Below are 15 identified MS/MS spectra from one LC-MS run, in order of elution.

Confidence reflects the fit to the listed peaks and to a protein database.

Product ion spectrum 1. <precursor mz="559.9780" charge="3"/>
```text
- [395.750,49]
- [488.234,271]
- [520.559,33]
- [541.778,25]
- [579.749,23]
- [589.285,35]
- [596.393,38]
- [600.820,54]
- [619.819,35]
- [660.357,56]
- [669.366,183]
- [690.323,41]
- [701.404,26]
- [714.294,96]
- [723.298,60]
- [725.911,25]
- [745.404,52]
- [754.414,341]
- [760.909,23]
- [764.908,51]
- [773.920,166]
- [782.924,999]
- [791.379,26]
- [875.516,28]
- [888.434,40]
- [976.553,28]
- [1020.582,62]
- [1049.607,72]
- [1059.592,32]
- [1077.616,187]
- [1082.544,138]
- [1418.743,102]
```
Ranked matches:
1) LGGLVRPPPTTTPEDK - 99%
Share of listed intensity explained: 74%
Neutral mass: 1676.912 Da
Order not fixed by the main ion series: P13-K16
Peak assignments: {"b8(2+)": 395.75, "y4": 488.23, "y10(2+)": 541.78, "y5": 589.29, "b6": 596.39, "y11(2+)": 619.82, "y12-H2O(2+)": 660.36, "y12(2+)": 669.37, "y6": 690.32, "y13(2+)": 725.91, "y14-H2O(2+)": 745.40, "y14(2+)": 754.41, "y15-H2O(2+)": 773.92, "y15(2+)": 782.92, "y7": 791.38, "y8": 888.43, "y10": 1082.54}

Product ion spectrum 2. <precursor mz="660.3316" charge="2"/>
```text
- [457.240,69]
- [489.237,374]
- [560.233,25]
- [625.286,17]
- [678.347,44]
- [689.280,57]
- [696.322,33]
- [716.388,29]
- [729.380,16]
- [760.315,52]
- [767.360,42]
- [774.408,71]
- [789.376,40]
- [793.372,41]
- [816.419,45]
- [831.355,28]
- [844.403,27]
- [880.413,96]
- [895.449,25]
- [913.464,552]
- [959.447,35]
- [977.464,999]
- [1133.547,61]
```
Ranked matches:
1) GATLPSDM(+15.99)LEAAK - 90%
Share of listed intensity explained: 80%
Neutral mass: 1318.649 Da
Order not fixed by the main ion series: G1-L4, M8-K13
Peak assignments: {"y9(2+)": 489.24, "y6": 678.35, "int. PSDM(+15.99)LE": 689.28, "y7-CH4SO": 729.38, "y7": 793.37, "y8": 880.41, "y9-CH4SO": 913.46, "y9-H2O": 959.45, "y9": 977.46}

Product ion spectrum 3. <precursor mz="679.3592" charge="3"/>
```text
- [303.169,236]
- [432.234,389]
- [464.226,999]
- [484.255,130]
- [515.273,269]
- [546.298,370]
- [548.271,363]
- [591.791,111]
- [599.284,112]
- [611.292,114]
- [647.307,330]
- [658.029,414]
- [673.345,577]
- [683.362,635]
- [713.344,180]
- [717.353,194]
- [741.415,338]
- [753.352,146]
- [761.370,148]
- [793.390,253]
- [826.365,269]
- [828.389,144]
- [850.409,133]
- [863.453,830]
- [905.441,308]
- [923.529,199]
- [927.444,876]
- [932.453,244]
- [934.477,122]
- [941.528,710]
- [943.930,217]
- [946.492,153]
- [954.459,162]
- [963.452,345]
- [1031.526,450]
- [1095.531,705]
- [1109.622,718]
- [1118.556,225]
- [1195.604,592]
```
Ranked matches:
1) KPLSISDLSPAPM(+15.99)HGSNLR - 90%
Share of listed intensity explained: 48%
Neutral mass: 2035.056 Da
Order not fixed by the main ion series: K1-D7, P10-A11, P12-M13, G15-R19
Peak assignments: {"y8(2+)": 464.23, "y5": 546.30, "y10(2+)": 548.27, "y11(2+)": 591.79, "p-H2O(3+)": 673.35, "y6": 683.36, "b7": 741.42, "y8": 927.44, "y9-CH4SO": 934.48, "b9": 941.53, "y10": 1095.53, "b11": 1109.62}

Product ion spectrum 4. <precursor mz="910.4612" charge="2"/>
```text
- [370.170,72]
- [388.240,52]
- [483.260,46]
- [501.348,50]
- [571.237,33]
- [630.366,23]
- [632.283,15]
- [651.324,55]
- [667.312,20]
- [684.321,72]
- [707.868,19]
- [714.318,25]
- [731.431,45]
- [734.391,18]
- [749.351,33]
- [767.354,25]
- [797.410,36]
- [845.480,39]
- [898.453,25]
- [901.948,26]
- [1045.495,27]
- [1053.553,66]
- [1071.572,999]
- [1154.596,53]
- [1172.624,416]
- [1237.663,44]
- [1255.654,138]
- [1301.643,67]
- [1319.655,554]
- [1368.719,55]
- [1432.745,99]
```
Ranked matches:
1) VNSSIM(+15.99)TPENTELIQK - 90%
Share of listed intensity explained: 89%
Neutral mass: 1818.908 Da
Order not fixed by the main ion series: V1-S4, P8-E9, T11-E12, L13-K16
Peak assignments: {"b4-H2O": 370.17, "b5-H2O": 483.26, "y4": 501.35, "int. PENTE": 571.24, "y11-H2O(2+)": 651.32, "int. PENTEL": 684.32, "y12-H2O(2+)": 707.87, "y6": 731.43, "b7": 749.35, "y7": 845.48, "p-NH3(2+)": 901.95, "y9-H2O": 1053.55, "y9": 1071.57, "y10-H2O": 1154.60, "y10": 1172.62, "y11-CH4SO": 1255.65, "y11-H2O": 1301.64, "y11": 1319.66, "y12": 1432.75}

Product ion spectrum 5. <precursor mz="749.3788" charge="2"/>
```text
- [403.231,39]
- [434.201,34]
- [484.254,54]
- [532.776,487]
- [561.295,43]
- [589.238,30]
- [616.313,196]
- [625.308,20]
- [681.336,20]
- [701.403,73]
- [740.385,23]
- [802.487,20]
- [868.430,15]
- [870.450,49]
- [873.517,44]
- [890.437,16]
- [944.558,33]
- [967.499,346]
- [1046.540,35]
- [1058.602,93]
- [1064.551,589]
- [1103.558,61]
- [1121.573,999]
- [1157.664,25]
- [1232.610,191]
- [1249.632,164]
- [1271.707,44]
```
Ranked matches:
1) (-17.03)-QQPPPPTHEQVTR - 90%
Share of listed intensity explained: 43%
Neutral mass: 1496.743 Da
Order not fixed by the main ion series: Q1-P4, T7-R13
Peak assignments: {"b4": 434.20, "y8(2+)": 484.25, "y9(2+)": 532.78, "p-H2O(2+)": 740.39, "y7": 870.45, "y8": 967.50, "y9-H2O": 1046.54, "y9": 1064.55}

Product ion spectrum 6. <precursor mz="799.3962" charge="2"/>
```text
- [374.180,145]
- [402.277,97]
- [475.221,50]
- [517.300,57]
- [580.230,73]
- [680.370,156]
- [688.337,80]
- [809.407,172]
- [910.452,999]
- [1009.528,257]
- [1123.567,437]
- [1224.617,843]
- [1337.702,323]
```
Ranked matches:
1) MEITNVTEYDAIAK - 99%
Share of listed intensity explained: 98%
Neutral mass: 1596.778 Da
Order not fixed by the main ion series: M1-E2, A11-K14
Peak assignments: {"b3": 374.18, "y4": 402.28, "b4": 475.22, "y5": 517.30, "y6": 680.37, "b6": 688.34, "y7": 809.41, "y8": 910.45, "y9": 1009.53, "y10": 1123.57, "y11": 1224.62, "y12": 1337.70}

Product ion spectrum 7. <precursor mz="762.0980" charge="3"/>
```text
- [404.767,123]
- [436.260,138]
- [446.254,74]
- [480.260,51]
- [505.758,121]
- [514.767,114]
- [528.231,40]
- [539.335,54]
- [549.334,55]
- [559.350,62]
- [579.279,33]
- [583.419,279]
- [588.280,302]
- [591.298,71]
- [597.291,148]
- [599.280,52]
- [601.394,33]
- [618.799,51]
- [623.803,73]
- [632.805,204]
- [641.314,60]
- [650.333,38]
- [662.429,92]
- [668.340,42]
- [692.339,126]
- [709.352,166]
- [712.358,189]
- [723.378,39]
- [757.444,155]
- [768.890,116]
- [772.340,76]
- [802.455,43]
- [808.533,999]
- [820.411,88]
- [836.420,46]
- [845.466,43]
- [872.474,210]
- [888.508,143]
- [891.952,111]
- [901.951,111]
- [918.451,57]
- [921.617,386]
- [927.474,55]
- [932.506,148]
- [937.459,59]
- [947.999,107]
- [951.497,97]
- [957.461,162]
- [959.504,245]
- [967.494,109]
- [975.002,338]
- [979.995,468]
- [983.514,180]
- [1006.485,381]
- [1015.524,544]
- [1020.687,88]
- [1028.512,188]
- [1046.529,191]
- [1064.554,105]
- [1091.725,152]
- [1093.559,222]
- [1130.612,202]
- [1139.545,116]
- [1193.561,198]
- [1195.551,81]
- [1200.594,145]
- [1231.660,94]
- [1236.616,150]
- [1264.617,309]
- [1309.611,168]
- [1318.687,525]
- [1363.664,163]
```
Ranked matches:
1) VRPYIQDSSM(+15.99)AVLPQPILLK - 90%
Share of listed intensity explained: 44%
Neutral mass: 2283.272 Da
Order not fixed by the main ion series: V1-Q6, P14-Q15, P16-K20
Peak assignments: {"y7(2+)": 404.77, "int. LPQP": 436.26, "b8(2+)": 480.26, "b9-H2O(2+)": 514.77, "y5": 583.42, "b10-H2O(2+)": 588.28, "b10(2+)": 597.29, "b11-H2O(2+)": 623.80, "b11(2+)": 632.81, "int. PQPILL": 662.43, "b6": 757.44, "y7": 808.53, "b7": 872.47, "y8": 921.62, "b17-NH3(2+)": 948.00, "b8": 959.50, "y9": 1020.69, "b9-H2O": 1028.51, "b9": 1046.53, "y10": 1091.73, "b10": 1193.56, "a11": 1236.62, "b11": 1264.62, "b12": 1363.66}

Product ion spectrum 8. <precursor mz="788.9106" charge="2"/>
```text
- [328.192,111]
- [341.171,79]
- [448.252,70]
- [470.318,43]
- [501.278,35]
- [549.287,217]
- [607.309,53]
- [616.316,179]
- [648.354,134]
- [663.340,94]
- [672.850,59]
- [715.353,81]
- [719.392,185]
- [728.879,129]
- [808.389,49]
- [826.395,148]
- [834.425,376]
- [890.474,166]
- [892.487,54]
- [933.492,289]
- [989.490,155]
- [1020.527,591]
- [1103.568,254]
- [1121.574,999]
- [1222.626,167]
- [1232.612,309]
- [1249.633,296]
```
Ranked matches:
1) DVLQTSVDAVTETAK - 99%
Share of listed intensity explained: 74%
Neutral mass: 1575.807 Da
Order not fixed by the main ion series: D1-L3, T11-K15
Peak assignments: {"b3": 328.19, "y5": 549.29, "y12-H2O(2+)": 616.32, "y6": 648.35, "y7": 719.39, "y8": 834.43, "y9": 933.49, "y10": 1020.53, "y11-H2O": 1103.57, "y11": 1121.57, "y12-NH3": 1232.61, "y12": 1249.63}

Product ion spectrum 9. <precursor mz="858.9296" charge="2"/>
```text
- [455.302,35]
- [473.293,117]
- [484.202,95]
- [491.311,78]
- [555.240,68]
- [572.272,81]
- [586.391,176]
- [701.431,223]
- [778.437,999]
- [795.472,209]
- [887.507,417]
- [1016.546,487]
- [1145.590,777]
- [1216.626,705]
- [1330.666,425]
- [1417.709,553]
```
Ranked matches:
1) ADISNAEEWDLQVVK - 99%
Share of listed intensity explained: 74%
Neutral mass: 1715.845 Da
Order not fixed by the main ion series: A1-I3, L11-K15
Peak assignments: {"y4-H2O": 455.30, "b5-NH3": 484.20, "b6-NH3": 555.24, "b6": 572.27, "y5": 586.39, "y6": 701.43, "y7": 887.51, "y8": 1016.55, "y9": 1145.59, "y10": 1216.63, "y11": 1330.67, "y12": 1417.71}

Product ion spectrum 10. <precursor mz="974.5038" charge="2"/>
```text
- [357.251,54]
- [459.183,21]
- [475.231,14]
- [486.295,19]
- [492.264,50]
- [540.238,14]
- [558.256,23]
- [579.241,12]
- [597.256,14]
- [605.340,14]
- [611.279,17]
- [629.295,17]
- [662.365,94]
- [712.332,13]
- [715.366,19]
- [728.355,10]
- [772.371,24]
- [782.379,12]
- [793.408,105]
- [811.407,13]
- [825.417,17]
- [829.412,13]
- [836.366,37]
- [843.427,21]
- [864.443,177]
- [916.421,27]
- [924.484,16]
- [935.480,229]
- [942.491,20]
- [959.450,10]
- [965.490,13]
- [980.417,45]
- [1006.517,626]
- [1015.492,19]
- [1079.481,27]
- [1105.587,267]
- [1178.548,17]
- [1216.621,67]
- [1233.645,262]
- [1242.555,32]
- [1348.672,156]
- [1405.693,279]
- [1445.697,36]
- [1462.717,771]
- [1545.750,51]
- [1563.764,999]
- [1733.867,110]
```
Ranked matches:
1) LTGITGGDQVAAAMGIYGPR - 99%
Share of listed intensity explained: 89%
Neutral mass: 1946.993 Da
Order not fixed by the main ion series: L1-T2, G3-I4, I16-R20
Peak assignments: {"y4-NH3": 475.23, "b5": 486.30, "y5": 605.34, "y6": 662.37, "b8": 715.37, "y16(2+)": 782.38, "y7": 793.41, "b9-H2O": 825.42, "b9": 843.43, "y8": 864.44, "b10-H2O": 924.48, "y9": 935.48, "b10": 942.49, "y10": 1006.52, "y11": 1105.59, "y12-NH3": 1216.62, "y12": 1233.65, "y13": 1348.67, "y14": 1405.69, "y15-NH3": 1445.70, "y15": 1462.72, "y16-H2O": 1545.75, "y16": 1563.76, "y18": 1733.87}

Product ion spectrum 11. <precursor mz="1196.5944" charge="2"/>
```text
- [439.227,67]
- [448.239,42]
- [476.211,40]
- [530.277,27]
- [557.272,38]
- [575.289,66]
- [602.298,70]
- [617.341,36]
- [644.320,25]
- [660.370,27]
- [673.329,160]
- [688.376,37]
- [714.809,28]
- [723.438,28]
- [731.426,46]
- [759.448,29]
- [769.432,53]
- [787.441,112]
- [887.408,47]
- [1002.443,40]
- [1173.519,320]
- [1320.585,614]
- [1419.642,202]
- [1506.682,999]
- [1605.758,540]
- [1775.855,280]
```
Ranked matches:
1) VVITGM(+15.99)GLVSVFGNDVDAYYEK - 90%
Share of listed intensity explained: 88%
Neutral mass: 2391.174 Da
Order not fixed by the main ion series: V1-M6, G7-L8, G13-N14, V16-D17, A18-Y19, Y20-K22
Peak assignments: {"y3": 439.23, "b6": 617.34, "y5": 673.33, "a8": 759.45, "b8-H2O": 769.43, "b8": 787.44, "y7": 887.41, "y8": 1002.44, "y10": 1173.52, "y11": 1320.59, "y12": 1419.64, "y13": 1506.68, "y14": 1605.76, "y16": 1775.86}

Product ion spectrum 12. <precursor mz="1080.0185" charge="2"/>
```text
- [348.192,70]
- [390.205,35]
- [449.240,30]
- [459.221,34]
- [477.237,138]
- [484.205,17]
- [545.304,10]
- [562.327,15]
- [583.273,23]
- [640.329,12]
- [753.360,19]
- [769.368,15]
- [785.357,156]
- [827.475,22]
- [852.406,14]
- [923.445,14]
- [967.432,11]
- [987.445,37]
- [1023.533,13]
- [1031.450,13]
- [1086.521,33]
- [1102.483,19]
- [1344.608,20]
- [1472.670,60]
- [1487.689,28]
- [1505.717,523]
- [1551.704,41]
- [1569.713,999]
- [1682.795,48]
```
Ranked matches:
1) SIFEIPGAEEVAM(+15.99)ETASFSK - 90%
Share of listed intensity explained: 95%
Neutral mass: 2158.022 Da
Order not fixed by the main ion series: S1-F3, G7-A8, A12-M13, T15-K20
Peak assignments: {"b3": 348.19, "int. IFE": 390.21, "a4": 449.24, "b4-H2O": 459.22, "b4": 477.24, "int. PGAEE": 484.21, "int. PGAEEV": 583.27, "y6": 640.33, "y15-CH4SO(2+)": 753.36, "y7": 769.37, "y15(2+)": 785.36, "y8-CH4SO": 852.41, "y9-CH4SO": 923.45, "y9": 987.45, "y10": 1086.52, "y12": 1344.61, "y14": 1472.67, "y15-CH4SO": 1505.72, "y15-H2O": 1551.70, "y15": 1569.71, "y16": 1682.80}

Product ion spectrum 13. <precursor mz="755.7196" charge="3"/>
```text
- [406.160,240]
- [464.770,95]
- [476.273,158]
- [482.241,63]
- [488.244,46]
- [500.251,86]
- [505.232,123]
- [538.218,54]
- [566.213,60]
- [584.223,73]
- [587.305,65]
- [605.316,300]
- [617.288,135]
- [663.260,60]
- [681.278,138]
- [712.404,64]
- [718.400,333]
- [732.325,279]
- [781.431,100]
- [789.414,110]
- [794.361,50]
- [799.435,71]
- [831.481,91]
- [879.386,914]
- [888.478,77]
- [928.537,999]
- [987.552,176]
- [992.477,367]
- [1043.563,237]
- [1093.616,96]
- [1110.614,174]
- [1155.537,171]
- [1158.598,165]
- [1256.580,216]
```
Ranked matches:
1) AAGGSGVLVSPLTYIFDEDTPR - 90%
Share of listed intensity explained: 44%
Neutral mass: 2264.137 Da
Order not fixed by the main ion series: A1-V7, L8-V9, P11-L12, D19-R22
Peak assignments: {"b7-H2O": 482.24, "y4": 488.24, "b7": 500.25, "int. IFDE": 505.23, "y5": 617.29, "b9": 712.40, "y6": 732.33, "b10-H2O": 781.43, "b10": 799.44, "y7": 879.39, "y8": 992.48, "b13": 1110.61, "y9": 1155.54, "y10": 1256.58}

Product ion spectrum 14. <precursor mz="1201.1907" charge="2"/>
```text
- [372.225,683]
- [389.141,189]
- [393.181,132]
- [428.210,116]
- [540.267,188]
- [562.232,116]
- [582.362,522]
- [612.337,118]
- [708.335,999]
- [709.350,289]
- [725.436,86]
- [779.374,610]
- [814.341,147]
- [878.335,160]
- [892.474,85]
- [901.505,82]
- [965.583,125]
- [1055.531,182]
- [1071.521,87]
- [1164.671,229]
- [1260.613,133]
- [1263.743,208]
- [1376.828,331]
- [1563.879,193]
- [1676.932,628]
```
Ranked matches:
1) TPTQIALNWLVAQGNVIPIPGAK - 90%
Share of listed intensity explained: 45%
Neutral mass: 2400.367 Da
Order not fixed by the main ion series: T1-Q4, I5-A6, N8-W9, A12-Q13, G14-I17, P18-I19, P20-K23
Peak assignments: {"y4": 372.23, "b4": 428.21, "y6": 582.36, "b6": 612.34, "y10": 965.58, "y12": 1164.67, "y13": 1263.74, "y14": 1376.83, "y16": 1676.93}

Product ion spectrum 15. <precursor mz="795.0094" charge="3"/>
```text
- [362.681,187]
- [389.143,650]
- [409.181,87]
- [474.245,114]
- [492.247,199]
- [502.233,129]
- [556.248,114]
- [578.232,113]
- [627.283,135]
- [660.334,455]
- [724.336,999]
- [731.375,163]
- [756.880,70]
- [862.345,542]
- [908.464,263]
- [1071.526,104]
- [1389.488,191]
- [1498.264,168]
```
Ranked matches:
1) (-17.03)-QYNLDNMMDGFYIAPAFM(+15.99)DK - 90%
Share of listed intensity explained: 75%
Neutral mass: 2382.006 Da
Order not fixed by the main ion series: Q1-N3, D5-M7, M8-F11, I13-A14, M18-K20
Peak assignments: {"b3": 389.14, "y3": 409.18, "y4-CH4SO": 492.25, "b4": 502.23, "y4": 556.25, "int. PAFM(+15.99)D": 578.23, "y5": 627.28, "y6": 724.34, "y7-CH4SO": 731.38, "b7": 862.35, "y8": 908.46, "y9": 1071.53}

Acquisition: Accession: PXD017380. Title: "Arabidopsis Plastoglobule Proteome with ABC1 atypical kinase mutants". Biological source: Arabidopsis thaliana. The sample: strain: Col-0; time: 2.5 weeks growth; medium: soil, 16 hour photoperiod. Proteins were proteolysed with trypsin. Measured on Q Exactive.